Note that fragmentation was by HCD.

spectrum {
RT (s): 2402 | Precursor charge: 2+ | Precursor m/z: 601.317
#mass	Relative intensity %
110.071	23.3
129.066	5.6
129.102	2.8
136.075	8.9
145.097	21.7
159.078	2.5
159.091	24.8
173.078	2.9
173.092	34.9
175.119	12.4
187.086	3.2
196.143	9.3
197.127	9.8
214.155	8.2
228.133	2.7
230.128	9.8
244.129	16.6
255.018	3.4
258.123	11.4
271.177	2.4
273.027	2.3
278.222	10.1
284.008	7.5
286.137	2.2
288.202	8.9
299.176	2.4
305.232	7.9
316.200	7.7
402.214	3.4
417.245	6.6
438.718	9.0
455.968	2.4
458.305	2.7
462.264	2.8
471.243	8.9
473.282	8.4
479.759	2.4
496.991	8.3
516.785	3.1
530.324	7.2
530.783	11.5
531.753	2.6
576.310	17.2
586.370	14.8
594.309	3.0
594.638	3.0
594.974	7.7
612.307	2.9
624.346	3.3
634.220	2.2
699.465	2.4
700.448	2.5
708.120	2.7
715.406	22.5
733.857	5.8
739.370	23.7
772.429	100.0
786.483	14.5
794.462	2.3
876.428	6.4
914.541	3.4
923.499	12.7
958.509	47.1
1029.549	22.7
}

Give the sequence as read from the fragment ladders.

For the precursor at m/z 601.317 in charge state 2+, the neutral mass is 1200.619 Da.

Reading from the C-terminal end, the y series starts at water plus a proton (19.018):
y1 175.119: +156.101 = R
y2 288.202: +113.083 = L/I
y3 417.245: +129.043 = E
y4 530.324: +113.079 = L/I
y6 715.406: +185.082 = a mass that would fit A + N, or G + Q
y7 772.429: +57.023 = G
y8 958.509: +186.080 = W
y9 1029.549: +71.040 = A
From the last y ion up to MH+: 172.08 = a mass that would fit A + T

With a proton (1.007) as the starting point, the b ladder from the N-terminus reads:
b2 173.092: +172.085 = a mass that would fit A + T
b3 244.129: +71.037 = A

Sequence with mass gaps: [172.085]AWG[185.082]LELR. L is written for L/I.

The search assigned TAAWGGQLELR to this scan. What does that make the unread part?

172.085 = TA (calculated 172.085)
185.082 = GQ (calculated 185.080)
Peptide mass: 1200.625 Da (calculated).

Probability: 99%
Peak labels: 175.119 [y1]; 288.202 [y2]; 417.245 [y3]; 530.324 [y4]; 715.406 [y6]; 772.429 [y7]; 958.509 [y8]; 479.759 [y8^2+]; 1029.549 [y9]; 173.092 [b2]; 244.129 [b3]; 271.177 [y2-17]; 471.243 [y8-17^2+]; 145.097 [a2]; 230.128 [internal AW-28]; 258.123 [internal AW]; 159.091 [immonium W]